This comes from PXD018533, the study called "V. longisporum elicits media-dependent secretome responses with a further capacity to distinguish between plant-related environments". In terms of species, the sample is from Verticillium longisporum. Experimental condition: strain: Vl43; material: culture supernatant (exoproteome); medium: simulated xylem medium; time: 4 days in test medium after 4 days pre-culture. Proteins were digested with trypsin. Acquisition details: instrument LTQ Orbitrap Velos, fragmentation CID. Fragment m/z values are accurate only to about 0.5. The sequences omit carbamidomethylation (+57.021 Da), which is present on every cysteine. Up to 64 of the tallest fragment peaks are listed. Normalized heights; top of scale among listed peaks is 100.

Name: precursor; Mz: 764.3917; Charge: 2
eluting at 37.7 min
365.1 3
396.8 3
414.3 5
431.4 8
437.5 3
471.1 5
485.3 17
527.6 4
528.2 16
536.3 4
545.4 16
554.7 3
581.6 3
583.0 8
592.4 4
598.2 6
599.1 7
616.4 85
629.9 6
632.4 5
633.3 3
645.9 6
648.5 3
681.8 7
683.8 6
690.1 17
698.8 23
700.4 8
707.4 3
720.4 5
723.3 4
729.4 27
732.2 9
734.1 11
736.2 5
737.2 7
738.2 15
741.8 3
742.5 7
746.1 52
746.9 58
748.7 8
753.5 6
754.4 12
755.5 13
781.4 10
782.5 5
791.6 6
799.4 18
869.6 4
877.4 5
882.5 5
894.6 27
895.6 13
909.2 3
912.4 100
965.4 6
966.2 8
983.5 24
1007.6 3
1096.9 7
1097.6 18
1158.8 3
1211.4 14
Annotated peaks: 414.3 y4-NH3; 431.4 y4; 471.1 b5; 528.2 y5-NH3; 545.4 y5; 616.4 y6; 729.4 y7; 755.5 precursor-H2O++; 781.4 b8-H2O; 799.4 b8; 894.6 b9-H2O; 912.4 b9; 983.5 b10; 1097.6 b11; 1211.4 b12
Peptide: NTPGTTNLIANNGQL [almost certain]
Mods: none
Theoretical neutral mass: 1526.7689 Da
Mass error: -0.0 ppm
Backbone bonds with an ion: 6 of 14
Observed mass: 1526.769 Da
Order not fixed by the main ion series: N1-T5, T6-L8, G13-L15